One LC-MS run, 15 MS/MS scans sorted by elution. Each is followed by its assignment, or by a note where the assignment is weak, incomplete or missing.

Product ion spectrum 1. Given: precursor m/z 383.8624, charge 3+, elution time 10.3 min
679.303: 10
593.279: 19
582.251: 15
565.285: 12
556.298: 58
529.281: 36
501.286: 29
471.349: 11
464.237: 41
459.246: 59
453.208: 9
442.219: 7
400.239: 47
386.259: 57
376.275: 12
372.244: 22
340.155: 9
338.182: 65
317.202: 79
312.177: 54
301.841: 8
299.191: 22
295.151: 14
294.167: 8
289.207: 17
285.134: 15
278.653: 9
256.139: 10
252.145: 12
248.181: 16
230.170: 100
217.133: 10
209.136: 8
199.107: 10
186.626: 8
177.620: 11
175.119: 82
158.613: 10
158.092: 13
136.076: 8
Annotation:
whole tag	230.170
y1	175.119
b1	317.202
y3	459.246
y4	556.298
y2	312.177
b2-CH4SO	400.239
b2	464.237
b3-CH4SO	529.281
b3	593.279
a1	289.207
internal-FH	285.134
y2-NH3	295.151
y1-NH3	158.092
a3	565.285
y4²⁺	278.653
y2-H2O	294.167
y3-NH3	442.219
Assignment: (tmt)-SM(ox)EPFHR via the M+1 peak (almost certain)
Theoretical neutral mass: 1147.5647 Da
Intensity explained: 64%
Measured neutral mass: 1148.565 Da (M+1 peak)
Residues whose order the peaks leave open: none

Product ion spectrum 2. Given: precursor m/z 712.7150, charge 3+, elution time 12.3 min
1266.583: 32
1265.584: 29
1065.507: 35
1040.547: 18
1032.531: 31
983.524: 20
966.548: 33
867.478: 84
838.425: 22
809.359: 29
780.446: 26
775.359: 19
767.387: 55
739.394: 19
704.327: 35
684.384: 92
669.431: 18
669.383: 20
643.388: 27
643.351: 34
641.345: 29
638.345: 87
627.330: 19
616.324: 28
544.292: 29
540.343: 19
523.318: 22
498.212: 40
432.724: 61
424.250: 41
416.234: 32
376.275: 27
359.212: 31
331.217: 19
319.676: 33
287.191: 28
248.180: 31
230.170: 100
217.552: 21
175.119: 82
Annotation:
whole tag	230.170
b4	638.345
y8	867.478
y1	175.119
b6²⁺	432.724
b5	767.387
b2	424.250
y9	966.548
b4²⁺	319.676
b8	1032.531
b1	287.191
y6	643.388
y7	780.446
b3	523.318
a5	739.394
Assignment: (tmt)-GHVDEPPAHVSHANLAVR via the M+1 peak (almost certain)
Theoretical neutral mass: 2134.1235 Da
Intensity explained: 50%
Measured neutral mass: 2135.123 Da (M+1 peak)
Residues whose order the peaks leave open: P7-A8, A13-V17

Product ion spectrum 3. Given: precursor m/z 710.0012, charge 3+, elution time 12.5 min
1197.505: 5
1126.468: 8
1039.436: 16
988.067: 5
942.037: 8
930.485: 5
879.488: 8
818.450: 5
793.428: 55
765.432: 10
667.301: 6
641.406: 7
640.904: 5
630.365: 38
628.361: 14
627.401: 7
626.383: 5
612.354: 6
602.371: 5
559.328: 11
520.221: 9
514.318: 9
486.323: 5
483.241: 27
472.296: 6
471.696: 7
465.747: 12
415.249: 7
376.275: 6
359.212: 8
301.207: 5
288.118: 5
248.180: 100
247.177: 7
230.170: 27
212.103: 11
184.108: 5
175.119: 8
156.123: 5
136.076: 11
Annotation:
b5	793.428
b4	630.365
whole tag	230.170
y4	483.241
y9	1039.436
b6²⁺	465.747
Imm-Y	136.076
b3	559.328
a5	765.432
y9²⁺	520.221
y10	1126.468
y1	175.119
b1	359.212
y8²⁺	471.696
b2	472.296
b4-H2O	612.354
a4	602.371
b6	930.485
y11	1197.505
Assignment: (tmt)-EISAYHASPPSC(cam)DHNGR via the M+1 peak (almost certain)
Theoretical neutral mass: 2125.9802 Da
Intensity explained: 54%
Measured neutral mass: 2126.982 Da (M+1 peak)
Residues whose order the peaks leave open: P10-D13, H14-G16

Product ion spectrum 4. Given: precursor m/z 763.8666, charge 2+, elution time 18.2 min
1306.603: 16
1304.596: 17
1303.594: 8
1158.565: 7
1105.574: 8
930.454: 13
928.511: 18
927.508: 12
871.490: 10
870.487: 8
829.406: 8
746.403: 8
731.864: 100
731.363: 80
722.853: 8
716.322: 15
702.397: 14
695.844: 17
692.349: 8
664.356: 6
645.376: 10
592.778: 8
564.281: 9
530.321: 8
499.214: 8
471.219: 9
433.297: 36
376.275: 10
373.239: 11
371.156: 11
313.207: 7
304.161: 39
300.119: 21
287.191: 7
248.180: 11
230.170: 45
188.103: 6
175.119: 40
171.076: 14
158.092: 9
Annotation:
precursor-CH4SO²⁺ 13C	731.864
precursor-CH4SO²⁺	731.363
whole tag	230.170
y1	175.119
y2	304.161
b4-CH4SO	716.322
b6-CH4SO	930.454
y1-NH3	158.092
b5-CH4SO	829.406
y6	746.403
b8-CH4SO	1158.565
Assignment: (tmt)-M(ox)NC(cam)ELTVEER via the M+1 peak (more likely than not)
Measured neutral mass: 1525.719 Da (M+1 peak)

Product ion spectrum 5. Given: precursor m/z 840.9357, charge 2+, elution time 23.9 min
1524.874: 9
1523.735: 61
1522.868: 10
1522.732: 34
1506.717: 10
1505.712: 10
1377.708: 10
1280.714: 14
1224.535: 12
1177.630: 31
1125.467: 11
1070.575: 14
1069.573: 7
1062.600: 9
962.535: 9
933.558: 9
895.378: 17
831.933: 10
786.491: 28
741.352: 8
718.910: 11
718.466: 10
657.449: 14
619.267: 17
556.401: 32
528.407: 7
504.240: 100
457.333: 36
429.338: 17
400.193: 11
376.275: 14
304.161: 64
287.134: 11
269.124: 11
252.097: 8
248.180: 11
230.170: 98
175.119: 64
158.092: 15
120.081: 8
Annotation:
y4	504.240
whole tag	230.170
y2	304.161
y1	175.119
b2	457.333
b3	556.401
b8	1177.630
b5	786.491
y5	619.267
a2	429.338
y7	895.378
y1-NH3	158.092
b4	657.449
y10	1224.535
y9	1125.467
y2-NH3	287.134
b10	1377.708
precursor-H2O²⁺	831.933
b7	1062.600
b6	933.558
Imm-F	120.081
a3	528.407
Assignment: K(tmt)VVTEFEDAEER (about even); else (tmt)-KVVTEFEDAEER (about even)
Measured neutral mass: 1679.857 Da

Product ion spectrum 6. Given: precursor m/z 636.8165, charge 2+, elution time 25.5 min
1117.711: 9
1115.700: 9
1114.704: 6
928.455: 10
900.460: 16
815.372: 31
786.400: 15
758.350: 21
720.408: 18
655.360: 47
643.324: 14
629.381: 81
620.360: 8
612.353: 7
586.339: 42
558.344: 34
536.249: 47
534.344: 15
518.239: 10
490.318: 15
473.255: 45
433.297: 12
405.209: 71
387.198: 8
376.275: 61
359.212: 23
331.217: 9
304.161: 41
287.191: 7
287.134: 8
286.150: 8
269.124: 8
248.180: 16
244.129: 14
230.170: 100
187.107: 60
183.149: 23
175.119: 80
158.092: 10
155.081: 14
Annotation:
whole tag	230.170
y2	187.107
b7	815.372
b6	758.350
a8	900.460
y3	244.129
b5	643.324
b8	928.455
b1	287.191
Assignment: (tmt)-GPSGDDGLTGPA (highly likely)
Theoretical neutral mass: 1271.6196 Da
Intensity explained: 25%
Measured neutral mass: 1271.618 Da
Termini: one end was not made by the enzyme
Residues whose order the peaks leave open: P2-D5, P11-A12

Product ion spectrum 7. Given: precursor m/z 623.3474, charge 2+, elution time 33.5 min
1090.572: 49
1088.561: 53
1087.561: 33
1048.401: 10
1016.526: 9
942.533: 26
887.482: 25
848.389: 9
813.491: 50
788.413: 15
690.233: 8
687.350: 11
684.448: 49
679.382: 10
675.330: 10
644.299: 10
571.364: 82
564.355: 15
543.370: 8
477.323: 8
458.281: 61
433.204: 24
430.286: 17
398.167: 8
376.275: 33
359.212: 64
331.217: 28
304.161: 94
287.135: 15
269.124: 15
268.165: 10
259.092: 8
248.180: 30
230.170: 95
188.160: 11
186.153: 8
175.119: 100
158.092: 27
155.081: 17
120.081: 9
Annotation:
y1	175.119
whole tag	230.170
y2	304.161
b3	571.364
b1	359.212
b2	458.281
b5	813.491
b4	684.448
a1	331.217
y1-NH3	158.092
b6	942.533
y7	887.482
y3	433.204
a2	430.286
y6	788.413
y2-NH3	287.135
y5	675.330
a3	543.370
internal-EE	259.092
Assignment: (tmt)-EVLLEEER (almost certain)
Theoretical neutral mass: 1244.6815 Da
Intensity explained: 69%
Measured neutral mass: 1244.680 Da
Termini: one end was not made by the enzyme
Residues whose order the peaks leave open: none

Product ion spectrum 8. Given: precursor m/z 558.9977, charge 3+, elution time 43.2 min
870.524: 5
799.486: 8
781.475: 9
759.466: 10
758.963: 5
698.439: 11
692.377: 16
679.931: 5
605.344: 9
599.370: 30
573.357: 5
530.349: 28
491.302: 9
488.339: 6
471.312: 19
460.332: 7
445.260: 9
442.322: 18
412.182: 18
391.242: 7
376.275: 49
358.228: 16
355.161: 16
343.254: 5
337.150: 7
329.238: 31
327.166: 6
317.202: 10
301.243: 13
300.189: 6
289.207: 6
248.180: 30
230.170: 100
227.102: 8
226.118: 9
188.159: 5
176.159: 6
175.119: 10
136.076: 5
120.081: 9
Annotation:
whole tag	230.170
y1	376.275
b3	599.370
b2	471.312
y4	692.377
b1	358.228
b4	698.439
y3	605.344
y2	491.302
b5-H2O	781.475
b5	799.486
b6	870.524
Assignment: (tmt)-QIQVTALSNDK(tmt) (almost certain)
Theoretical neutral mass: 1673.9718 Da
Intensity explained: 48%
Measured neutral mass: 1673.971 Da
Termini: one end was not made by the enzyme
Residues whose order the peaks leave open: none

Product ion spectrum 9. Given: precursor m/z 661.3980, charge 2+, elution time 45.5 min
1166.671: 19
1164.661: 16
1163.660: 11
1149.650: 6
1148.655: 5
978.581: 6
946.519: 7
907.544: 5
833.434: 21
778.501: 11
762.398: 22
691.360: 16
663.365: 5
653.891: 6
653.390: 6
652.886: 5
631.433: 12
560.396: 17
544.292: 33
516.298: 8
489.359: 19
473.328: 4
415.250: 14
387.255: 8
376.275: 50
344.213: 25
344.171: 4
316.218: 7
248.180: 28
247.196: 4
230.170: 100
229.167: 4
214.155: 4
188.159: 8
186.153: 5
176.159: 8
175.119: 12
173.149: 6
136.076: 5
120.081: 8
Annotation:
whole tag	230.170
y1	376.275
b3	544.292
b1	344.213
b5	762.398
b6	833.434
y2	489.359
y3	560.396
b4	691.360
b2	415.250
y4	631.433
y5	778.501
a2	387.255
Imm-F	120.081
a3	516.298
b7	946.519
y4²⁺	316.218
precursor-NH3²⁺ 13C2	653.891
precursor-NH3²⁺ 13C	653.390
y7	978.581
y6	907.544
precursor-NH3²⁺	652.886
a4	663.365
Assignment: (tmt)-NAEFAALK(tmt) (almost certain)
Theoretical neutral mass: 1320.7807 Da
Intensity explained: 73%
Measured neutral mass: 1320.781 Da
Termini: one end was not made by the enzyme
Residues whose order the peaks leave open: none

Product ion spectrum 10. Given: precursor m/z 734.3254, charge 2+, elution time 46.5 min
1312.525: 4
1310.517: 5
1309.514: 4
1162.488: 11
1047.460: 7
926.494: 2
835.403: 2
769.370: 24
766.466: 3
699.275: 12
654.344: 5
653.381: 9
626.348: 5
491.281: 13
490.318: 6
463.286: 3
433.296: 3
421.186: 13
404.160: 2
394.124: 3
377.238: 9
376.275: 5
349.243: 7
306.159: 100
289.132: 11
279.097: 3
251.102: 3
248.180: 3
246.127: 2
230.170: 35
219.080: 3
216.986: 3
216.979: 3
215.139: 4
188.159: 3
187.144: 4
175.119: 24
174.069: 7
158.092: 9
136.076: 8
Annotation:
y2	306.159
whole tag	230.170
y1	175.119
b4	769.370
b2	491.281
y3	421.186
y5	699.275
y2-NH3	289.132
b7	1162.488
b1	377.238
y1-NH3	158.092
Imm-Y	136.076
a1	349.243
b6	1047.460
a3	626.348
b3	654.344
a2	463.286
internal-DYD	394.124
internal-YD	279.097
internal-YD-CO	251.102
y3-NH3	404.160
Assignment: (tmt)-FNYDYDN(deam)MR (almost certain)
Theoretical neutral mass: 1466.6339 Da
Intensity explained: 80%
Measured neutral mass: 1466.636 Da
Residues whose order the peaks leave open: Y5-D6

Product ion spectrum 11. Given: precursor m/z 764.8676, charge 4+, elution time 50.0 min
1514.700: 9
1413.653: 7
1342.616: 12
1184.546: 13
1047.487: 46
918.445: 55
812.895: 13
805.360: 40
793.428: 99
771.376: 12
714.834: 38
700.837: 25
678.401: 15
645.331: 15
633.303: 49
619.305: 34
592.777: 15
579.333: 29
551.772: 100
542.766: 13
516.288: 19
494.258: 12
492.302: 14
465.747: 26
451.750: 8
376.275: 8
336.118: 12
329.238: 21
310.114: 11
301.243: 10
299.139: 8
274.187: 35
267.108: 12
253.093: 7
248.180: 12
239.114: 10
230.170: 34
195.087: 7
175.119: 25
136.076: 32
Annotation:
b8²⁺	551.772
b5	793.428
y7	918.445
b9²⁺	633.303
y8	1047.487
y6	805.360
b10²⁺	714.834
y2	274.187
whole tag	230.170
Imm-Y	136.076
b3	579.333
b6²⁺	465.747
y1	175.119
b1	329.238
y4	516.288
b4	678.401
y5	645.331
y9²⁺	592.777
b2	492.302
b8-H2O²⁺	542.766
b12-H2O²⁺	812.895
y9	1184.546
b7²⁺	494.258
y11	1342.616
internal-GDY	336.118
b11²⁺	771.376
internal-HE	267.108
internal-DHG	310.114
a1	301.243
internal-TH	239.114
y13	1514.700
y12	1413.653
internal-DH	253.093
internal-HG	195.087
Assignment: (tmt)-VYSVDHGDYYITAGTHELC(cam)EQNVR via the M+1 peak (almost certain)
Theoretical neutral mass: 3054.4344 Da
Intensity explained: 90%
Measured neutral mass: 3055.441 Da (M+1 peak)
Residues whose order the peaks leave open: G14-T15, Q21-N22

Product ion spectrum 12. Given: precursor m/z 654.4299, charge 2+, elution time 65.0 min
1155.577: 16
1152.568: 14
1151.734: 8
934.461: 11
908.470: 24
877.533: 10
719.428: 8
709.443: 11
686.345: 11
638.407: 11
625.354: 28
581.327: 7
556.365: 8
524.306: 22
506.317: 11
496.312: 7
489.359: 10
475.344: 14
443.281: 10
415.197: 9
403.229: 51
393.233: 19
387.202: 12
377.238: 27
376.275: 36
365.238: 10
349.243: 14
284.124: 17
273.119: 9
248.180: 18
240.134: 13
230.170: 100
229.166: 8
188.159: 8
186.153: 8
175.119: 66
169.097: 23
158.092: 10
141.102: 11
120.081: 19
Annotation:
whole tag	230.170
y1	376.275
b1	393.233
b2	506.317
y2	489.359
a1	365.238
b4	719.428
Assignment: (tmt)-YIVNVLK(tmt) via the M+1 peak (more likely than not)
Measured neutral mass: 1306.845 Da (M+1 peak)

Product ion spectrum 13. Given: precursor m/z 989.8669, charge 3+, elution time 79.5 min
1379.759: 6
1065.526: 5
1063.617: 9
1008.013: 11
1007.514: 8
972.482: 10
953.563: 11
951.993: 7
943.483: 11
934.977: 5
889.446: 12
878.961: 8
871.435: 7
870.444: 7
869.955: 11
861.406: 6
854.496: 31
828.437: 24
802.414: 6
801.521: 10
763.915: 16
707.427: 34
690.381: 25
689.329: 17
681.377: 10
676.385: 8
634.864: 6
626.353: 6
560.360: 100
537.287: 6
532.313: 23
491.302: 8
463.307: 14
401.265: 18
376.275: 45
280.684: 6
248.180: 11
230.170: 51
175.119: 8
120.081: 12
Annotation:
y3	560.360
whole tag	230.170
y1	376.275
y4	707.427
y5	854.496
b8²⁺	690.381
b10²⁺	828.437
b5²⁺	532.313
b3²⁺	401.265
b9²⁺	763.915
y2	463.307
Imm-F	120.081
b13²⁺ 13C	1008.013
b11-H2O²⁺	869.955
b12²⁺	943.483
y6	953.563
b3	801.521
b8-H2O²⁺	681.377
b5	1063.617
b11²⁺	878.961
b13²⁺	1007.514
b11-NH3²⁺	870.444
b8	1379.759
b7²⁺	626.353
y3²⁺	280.684
b12-NH3²⁺	934.977
Assignment: (tmt)-VK(tmt)DFDTSQFETEQVFFPSK(tmt) via the M+1 peak (almost certain)
Theoretical neutral mass: 2965.5682 Da
Intensity explained: 81%
Measured neutral mass: 2966.579 Da (M+1 peak)
Residues whose order the peaks leave open: V1-D3, F4-D5, T6-S7

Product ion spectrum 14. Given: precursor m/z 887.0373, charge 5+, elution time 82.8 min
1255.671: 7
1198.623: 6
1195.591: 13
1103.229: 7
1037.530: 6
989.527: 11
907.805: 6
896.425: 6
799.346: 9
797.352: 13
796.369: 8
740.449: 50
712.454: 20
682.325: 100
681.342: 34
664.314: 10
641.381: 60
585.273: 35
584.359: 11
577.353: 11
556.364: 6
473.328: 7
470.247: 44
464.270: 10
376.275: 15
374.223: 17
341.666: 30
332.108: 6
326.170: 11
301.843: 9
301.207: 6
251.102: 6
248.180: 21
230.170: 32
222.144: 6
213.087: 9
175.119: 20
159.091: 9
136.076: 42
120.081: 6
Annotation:
b5	641.381
b6	740.449
Imm-Y	136.076
whole tag	230.170
a6	712.454
b2	374.223
y1	376.275
internal-DPI	326.170
b4	584.359
Imm-W	159.091
a4	556.364
Assignment: (tmt)-GSPIGVPYWDWTQPMAHLP(ox)GLADNETYQDPISGESK(tmt) (about even); else (tmt)-GSPIGVPYWDWTQPM(ox)AHLPGLADNETYQDPISGESK(tmt) (less likely)
Measured neutral mass: 4430.150 Da

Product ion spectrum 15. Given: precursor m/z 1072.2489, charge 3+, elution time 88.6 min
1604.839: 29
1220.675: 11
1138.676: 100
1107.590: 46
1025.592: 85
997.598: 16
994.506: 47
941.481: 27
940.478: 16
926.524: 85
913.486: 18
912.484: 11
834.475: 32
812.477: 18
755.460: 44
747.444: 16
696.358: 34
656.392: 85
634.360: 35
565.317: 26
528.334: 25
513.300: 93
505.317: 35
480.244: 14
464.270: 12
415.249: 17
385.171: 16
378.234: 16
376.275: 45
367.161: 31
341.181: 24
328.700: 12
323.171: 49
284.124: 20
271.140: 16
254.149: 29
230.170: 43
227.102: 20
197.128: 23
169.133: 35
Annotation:
b9	1138.676
b4	656.392
b8	1025.592
b7	926.524
y6	994.506
y7	1107.590
y1	376.275
b5	755.460
whole tag	230.170
y2	505.317
y3	634.360
internal-PV-CO	169.133
y5	834.475
y12	1604.839
internal-PVG	254.149
b3	528.334
internal-PVGS	341.181
internal-PV	197.128
internal-PE	227.102
internal-PEG	284.124
b6	812.477
b2	415.249
y15²⁺	940.478
internal-PEGT	385.171
internal-VGN	271.140
a8	997.598
y4	747.444
y8	1220.675
Assignment: (tmt)-ANLQVGNVLPVGSMPEGTIIC(cam)SLEEK(tmt) via the M+1 peak (almost certain)
Theoretical neutral mass: 3212.7191 Da
Intensity explained: 75%
Measured neutral mass: 3213.725 Da (M+1 peak)
Residues whose order the peaks leave open: A1-N2, P10-V11, G12-M14, P15-T18

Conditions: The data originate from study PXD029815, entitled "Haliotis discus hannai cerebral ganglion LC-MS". The sample is from Haliotis discus hannai. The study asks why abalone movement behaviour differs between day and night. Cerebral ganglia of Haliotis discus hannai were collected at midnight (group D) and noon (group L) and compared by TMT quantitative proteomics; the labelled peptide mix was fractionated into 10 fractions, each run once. The sample: run type: fraction series; material: cerebral ganglion; time of day: 00:00 (group D) and 12:00 (group L) mixed in TMT set. The digesting enzyme was trypsin. How were the spectra acquired? On LTQ FT, using HCD.